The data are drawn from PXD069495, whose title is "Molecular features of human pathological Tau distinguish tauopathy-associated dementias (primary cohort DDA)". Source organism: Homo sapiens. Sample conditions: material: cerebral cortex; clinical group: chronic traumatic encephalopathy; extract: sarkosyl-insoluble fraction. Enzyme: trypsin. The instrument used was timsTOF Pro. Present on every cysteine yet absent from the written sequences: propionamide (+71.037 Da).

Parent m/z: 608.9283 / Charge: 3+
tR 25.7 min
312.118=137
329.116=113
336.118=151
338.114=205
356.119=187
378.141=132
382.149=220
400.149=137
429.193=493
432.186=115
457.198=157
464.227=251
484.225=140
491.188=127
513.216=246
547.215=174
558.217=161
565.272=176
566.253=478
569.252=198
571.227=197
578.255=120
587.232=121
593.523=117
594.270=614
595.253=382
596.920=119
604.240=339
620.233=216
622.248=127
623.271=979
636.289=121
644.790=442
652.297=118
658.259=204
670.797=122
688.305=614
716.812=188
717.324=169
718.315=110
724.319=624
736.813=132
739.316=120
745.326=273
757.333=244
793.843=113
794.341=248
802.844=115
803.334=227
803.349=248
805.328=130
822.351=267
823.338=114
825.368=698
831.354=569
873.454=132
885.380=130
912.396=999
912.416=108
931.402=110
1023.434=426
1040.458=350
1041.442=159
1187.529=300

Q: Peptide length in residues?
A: Number of residues: 17.

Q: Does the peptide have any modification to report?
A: No modifications to list.

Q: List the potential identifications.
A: YGDGGSTFQSTTGHCVH
Posterior probability: 99%

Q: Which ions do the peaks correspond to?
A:
* 336.118 = b3
* 429.193 = y3
* 566.253 = y4
* 594.270 = y10^2
* 620.233 = b7-H2O
* 623.271 = y5
* 644.790 = y11^2
* 688.305 = y12^2
* 716.812 = y13^2
* 724.319 = y6
* 736.813 = y14-NH3^2
* 745.326 = y14^2
* 793.843 = y15-H2O^2
* 794.341 = y15-NH3^2
* 802.844 = y15^2
* 822.351 = y16-H2O^2
* 825.368 = y7
* 831.354 = y16^2
* 912.396 = y8
* 1023.434 = y9-NH3
* 1040.458 = y9
* 1187.529 = y10

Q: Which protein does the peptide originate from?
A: Heterogeneous nuclear ribonucleoprotein H (HNRNPH1, P31943), residues 276 to 292.

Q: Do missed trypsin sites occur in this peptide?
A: Missed cleavages: none.

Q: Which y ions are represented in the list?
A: y3, y4, y5, y6, y7, y8, y9, y10, y11, y12, y13, y14, y15 and y16.